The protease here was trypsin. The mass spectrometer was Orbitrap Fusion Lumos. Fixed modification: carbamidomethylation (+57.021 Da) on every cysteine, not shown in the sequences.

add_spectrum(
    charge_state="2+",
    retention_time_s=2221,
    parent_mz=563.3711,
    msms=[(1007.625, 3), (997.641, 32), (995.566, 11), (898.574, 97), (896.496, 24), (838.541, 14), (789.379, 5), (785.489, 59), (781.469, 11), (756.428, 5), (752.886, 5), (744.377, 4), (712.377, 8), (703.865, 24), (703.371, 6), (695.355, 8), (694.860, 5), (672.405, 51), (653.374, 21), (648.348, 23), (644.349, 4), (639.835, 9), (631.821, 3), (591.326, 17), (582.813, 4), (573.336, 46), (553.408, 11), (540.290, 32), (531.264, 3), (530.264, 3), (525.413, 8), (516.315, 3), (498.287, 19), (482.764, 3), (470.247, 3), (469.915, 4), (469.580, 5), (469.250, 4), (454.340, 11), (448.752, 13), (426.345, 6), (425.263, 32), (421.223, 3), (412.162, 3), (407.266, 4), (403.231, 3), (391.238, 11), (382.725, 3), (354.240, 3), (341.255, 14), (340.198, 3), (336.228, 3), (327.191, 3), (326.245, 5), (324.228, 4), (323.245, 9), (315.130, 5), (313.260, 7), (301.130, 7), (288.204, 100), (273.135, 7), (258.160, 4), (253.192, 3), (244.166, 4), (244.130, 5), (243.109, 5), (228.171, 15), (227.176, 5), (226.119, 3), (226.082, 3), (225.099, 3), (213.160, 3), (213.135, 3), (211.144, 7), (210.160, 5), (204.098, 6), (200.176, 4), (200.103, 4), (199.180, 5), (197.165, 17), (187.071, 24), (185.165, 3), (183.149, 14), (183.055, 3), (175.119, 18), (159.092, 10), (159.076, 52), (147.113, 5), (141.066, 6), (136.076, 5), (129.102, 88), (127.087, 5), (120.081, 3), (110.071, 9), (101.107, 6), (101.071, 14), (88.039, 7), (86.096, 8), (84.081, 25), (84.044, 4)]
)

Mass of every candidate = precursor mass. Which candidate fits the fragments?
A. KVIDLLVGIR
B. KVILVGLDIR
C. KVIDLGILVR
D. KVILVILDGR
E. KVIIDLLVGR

B, KVILVGLDIR.

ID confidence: 0.99
Interpreted peaks: 175.119: y1 +R, 288.204: y2 +I, 403.231: y3 +D, 516.315: y4 +L, 573.336: y5 +G, 672.405: y6 +V, 785.489: y7 +L, 898.574: y8 +I, 997.641: y9 +V, 228.171: b2 +KV, 341.255: b3 +I, 454.340: b4 +L, 553.408: b5 +V, 838.541: b8 +GLD, 210.160: b2-H2O, 211.144: b2-NH3, 323.245: b3-H2O, 324.228: b3-NH3, 101.107: a1, 200.176: a2, 313.260: a3, 426.345: a4, 525.413: a5, 185.165: internal VI-CO, 199.180: internal IL-CO, 213.160: internal VI, 227.176: internal IL, 326.245: internal VIL, 84.081: immonium K-NH3, 86.096: immonium L/I, 88.039: immonium D